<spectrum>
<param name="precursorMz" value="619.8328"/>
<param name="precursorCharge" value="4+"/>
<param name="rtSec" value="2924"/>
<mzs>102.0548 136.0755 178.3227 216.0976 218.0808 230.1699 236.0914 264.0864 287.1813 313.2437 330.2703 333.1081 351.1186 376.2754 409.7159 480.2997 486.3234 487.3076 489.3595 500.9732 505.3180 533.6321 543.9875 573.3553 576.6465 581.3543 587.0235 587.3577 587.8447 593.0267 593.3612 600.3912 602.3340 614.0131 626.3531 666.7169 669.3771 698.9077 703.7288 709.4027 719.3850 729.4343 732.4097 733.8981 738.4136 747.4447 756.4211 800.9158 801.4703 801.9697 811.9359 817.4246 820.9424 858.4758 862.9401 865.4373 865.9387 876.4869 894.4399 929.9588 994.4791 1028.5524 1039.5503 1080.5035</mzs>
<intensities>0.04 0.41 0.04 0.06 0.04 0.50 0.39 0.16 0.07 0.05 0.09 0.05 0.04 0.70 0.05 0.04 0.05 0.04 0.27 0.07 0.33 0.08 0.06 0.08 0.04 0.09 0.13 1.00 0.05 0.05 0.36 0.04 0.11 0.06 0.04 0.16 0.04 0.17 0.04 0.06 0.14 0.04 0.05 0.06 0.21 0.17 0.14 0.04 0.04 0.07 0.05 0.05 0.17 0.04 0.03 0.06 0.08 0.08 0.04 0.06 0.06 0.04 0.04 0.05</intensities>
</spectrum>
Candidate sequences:
1. (tmt)-YSQK(succ)EDK(tmt)YEEEIK(tmt) (leaning, 80%)
2. something unlisted (doubtful, 20%)
Measured neutral mass: 2475.302 Da
Interpreted peaks: {"102.0548": "Imm-E", "136.0755": "Imm-Y", "230.1699": "whole tag", "376.2754": "y1+", "409.7159": "b4-H2O++", "489.3595": "y2+", "600.3912": "y3-H2O+", "602.3340": "int EDK(tmt)", "698.9077": "y7++", "719.3850": "b7++", "729.4343": "y4-H2O+", "747.4447": "y4+", "756.4211": "y8++", "800.9158": "b8++", "811.9359": "y9-H2O++", "820.9424": "y9++", "858.4758": "y5-H2O+", "865.4373": "b9++", "865.9387": "b9++ iso1", "876.4869": "y5+", "929.9588": "b10++", "994.4791": "b11++", "1039.5503": "y6+", "1080.5035": "b6+"}

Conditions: Origin (species): Mus musculus. Recorded for this sample: strain: C57BL/6J; material: quadriceps muscle; extract: TiO2 phosphopeptide enrichment (acetyl-lysine flow-through); sex: female; mixed groups: young, aged, aged + Corylin, pooled reference. For digestion, trypsin was used. Instrument for these spectra: Orbitrap Fusion Lumos.